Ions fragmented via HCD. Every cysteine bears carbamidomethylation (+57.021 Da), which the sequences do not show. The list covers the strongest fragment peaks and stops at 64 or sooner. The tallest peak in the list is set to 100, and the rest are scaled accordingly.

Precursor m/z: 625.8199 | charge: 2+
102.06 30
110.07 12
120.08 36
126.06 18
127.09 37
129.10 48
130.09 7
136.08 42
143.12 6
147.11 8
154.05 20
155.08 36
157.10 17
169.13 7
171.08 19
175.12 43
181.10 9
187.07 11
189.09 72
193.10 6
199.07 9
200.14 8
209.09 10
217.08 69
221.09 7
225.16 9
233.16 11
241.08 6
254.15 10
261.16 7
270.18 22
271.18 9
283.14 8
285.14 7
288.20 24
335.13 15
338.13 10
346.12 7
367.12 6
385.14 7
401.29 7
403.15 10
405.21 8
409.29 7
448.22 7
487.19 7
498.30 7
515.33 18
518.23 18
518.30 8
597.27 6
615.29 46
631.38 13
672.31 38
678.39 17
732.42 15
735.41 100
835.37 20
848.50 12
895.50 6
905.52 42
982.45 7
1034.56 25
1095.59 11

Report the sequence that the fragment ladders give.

The precursor at m/z 625.8199, charge 2+, has a neutral mass of 1249.625 Da.

y ions in order from the C-terminus, measured from water plus a proton (19.018):
y1 175.12: +156.10 = R
y2 288.20: +113.08 = L/I
y3 401.29: +113.09 = L/I
y4 515.33: +114.04 = N
y5 678.39: +163.06 = Y
y6 735.41: +57.02 = G
y7 848.50: +113.09 = L/I
y8 905.52: +57.02 = G
y9 1034.56: +129.04 = E
Delta (MH+ - last y): 216.07 = a gap consistent with D + T, or E + S

We read the b series from the N-terminus, starting from a proton (1.007):
b2 217.08: +216.07 = a gap consistent with D + T, or E + S
b3 346.12: +129.04 = E
b4 403.15: +57.03 = G

What the steps support is <216.07>EGLGYNLLR; they leave the rest open. Any L could be I.

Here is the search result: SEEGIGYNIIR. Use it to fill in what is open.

216.07 = SE (calculated 216.075)
Calculated mass 1249.630 Da; observed 1249.625 Da.

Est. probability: 99%
Labelled peaks: 102.06: Imm-E, 136.08: Imm-Y, 175.12: y1, 187.07: int. EG, 189.09: a2, 193.10: int. GY-CO, 199.07: b2-H2O, 217.08: b2, 221.09: int. GY, 271.18: y2-NH3, 288.20: y2, 335.13: int. GYN, 346.12: b3, 385.14: b4-H2O, 401.29: y3, 403.15: b4, 448.22: int. IGYN, 498.30: y4-NH3, 515.33: y4, 678.39: y5, 735.41: y6, 848.50: y7, 905.52: y8, 1034.56: y9